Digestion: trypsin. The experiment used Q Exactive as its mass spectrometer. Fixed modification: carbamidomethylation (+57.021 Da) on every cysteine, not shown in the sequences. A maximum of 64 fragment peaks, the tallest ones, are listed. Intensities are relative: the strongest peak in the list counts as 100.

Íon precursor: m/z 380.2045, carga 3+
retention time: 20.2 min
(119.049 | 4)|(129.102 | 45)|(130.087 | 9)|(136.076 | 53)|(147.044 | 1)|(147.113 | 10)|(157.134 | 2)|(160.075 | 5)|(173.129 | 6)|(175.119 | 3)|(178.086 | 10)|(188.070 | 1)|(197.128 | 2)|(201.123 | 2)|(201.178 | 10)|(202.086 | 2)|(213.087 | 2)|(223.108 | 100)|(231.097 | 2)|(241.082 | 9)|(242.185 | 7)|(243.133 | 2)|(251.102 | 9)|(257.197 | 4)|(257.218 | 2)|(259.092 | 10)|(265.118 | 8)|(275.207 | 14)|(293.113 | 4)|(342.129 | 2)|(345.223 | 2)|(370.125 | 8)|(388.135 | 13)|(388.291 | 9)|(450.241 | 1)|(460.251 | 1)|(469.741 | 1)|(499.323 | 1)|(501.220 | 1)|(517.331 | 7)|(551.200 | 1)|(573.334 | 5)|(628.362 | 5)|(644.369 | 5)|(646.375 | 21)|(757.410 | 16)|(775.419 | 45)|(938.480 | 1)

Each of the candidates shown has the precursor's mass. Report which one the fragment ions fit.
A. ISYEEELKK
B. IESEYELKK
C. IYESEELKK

ISYEEELKK, labeled A.

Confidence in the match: firm, 99%
Assignments: 129.102 [y1-H2O] | 130.087 [y1-NH3] | 136.076 [imm. Y] | 147.113 [y1] | 173.129 [a2] | 201.123 [b2] | 223.108 [int. SY-CO] | 231.097 [int. EE-CO] | 241.082 [int. EE-H2O] | 242.185 [int. LK] | 243.133 [int. EL] | 251.102 [int. SY] | 257.197 [y2-H2O] | 259.092 [int. EE] | 265.118 [int. YE-CO] | 275.207 [y2] | 293.113 [int. YE] | 370.125 [int. EEE-H2O] | 388.135 [int. EEE] | 388.291 [y3] | 469.741 [y7++] | 499.323 [y4-H2O] | 501.220 [int. EEEL] | 517.331 [y4] | 551.200 [int. YEEE] | 628.362 [y5-H2O] | 646.375 [y5] | 757.410 [y6-H2O] | 775.419 [y6] | 938.480 [y7]